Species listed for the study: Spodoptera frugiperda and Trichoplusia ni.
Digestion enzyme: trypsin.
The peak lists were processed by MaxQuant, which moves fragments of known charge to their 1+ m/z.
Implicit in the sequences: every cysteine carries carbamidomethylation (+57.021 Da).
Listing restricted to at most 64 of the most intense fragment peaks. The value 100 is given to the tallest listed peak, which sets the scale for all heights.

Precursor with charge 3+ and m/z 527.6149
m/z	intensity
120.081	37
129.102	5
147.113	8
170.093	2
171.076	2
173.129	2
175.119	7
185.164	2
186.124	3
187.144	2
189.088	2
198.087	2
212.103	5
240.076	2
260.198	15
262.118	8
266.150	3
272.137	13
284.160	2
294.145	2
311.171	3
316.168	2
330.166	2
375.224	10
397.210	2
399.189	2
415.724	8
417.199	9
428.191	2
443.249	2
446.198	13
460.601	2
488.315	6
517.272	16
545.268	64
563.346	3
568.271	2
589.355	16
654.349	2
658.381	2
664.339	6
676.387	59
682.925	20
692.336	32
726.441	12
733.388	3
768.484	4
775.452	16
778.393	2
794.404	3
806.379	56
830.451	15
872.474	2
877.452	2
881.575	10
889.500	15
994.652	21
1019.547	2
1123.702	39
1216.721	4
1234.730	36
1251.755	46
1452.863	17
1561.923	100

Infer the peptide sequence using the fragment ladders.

Precursor record: m/z 527.6149 | charge 3+ | neutral mass 1579.823 Da.

Starting from water plus a proton (19.018), the y series reads from the C-terminus:
y1 147.113: +128.095 = K
y2 260.198: +113.085 = L/I
y3 375.224: +115.026 = D
y5 589.355: +214.131 = a mass that would fit L/I + T
y6 676.387: +87.032 = S
y7 775.452: +99.065 = V
y8 889.500: +114.048 = N
From the final y ion to the full peptide (MH+): 691.33 = a gap, left open

b ladder, starting at 1.007 for a proton, read from the N-terminus:
b2 272.137: +271.130 = a mass that would fit D + R
b4 446.198: +174.061 = perhaps S + S
b5 545.268: +99.070 = V
b6 692.336: +147.068 = F
b7 806.379: +114.043 = N

These singly charged ions give only part of the sequence: [271.130][174.061]VFNVS[214.131]DLK. L stands for leucine or isoleucine, which have the same mass.

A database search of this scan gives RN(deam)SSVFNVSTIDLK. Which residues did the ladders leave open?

271.130 Da is RN(deam), whose residues add up to 271.128.
174.061 Da is SS, whose residues add up to 174.064.
214.131 Da is TI, whose residues add up to 214.132.
Whole peptide: calculated 1579.821 Da, measured 1579.823.

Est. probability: 99%
What each peak is: 147.113 y1 | 260.198 y2 | 375.224 y3 | 589.355 y5 | 676.387 y6 | 775.452 y7 | 889.500 y8 | 272.137 b2 | 446.198 b4 | 545.268 b5 | 692.336 b6 | 806.379 b7 | 129.102 y1-18 | 658.381 y6-18 | 872.474 y8-17 | 1019.547 y9-17 | 428.191 b4-18 | 517.272 a5 | 664.339 a6 | 171.076 internal ST-18 | 189.088 internal ST | 262.118 internal FN | 330.166 internal TID | 417.199 internal STID | 443.249 internal TIDL | 120.081 F immonium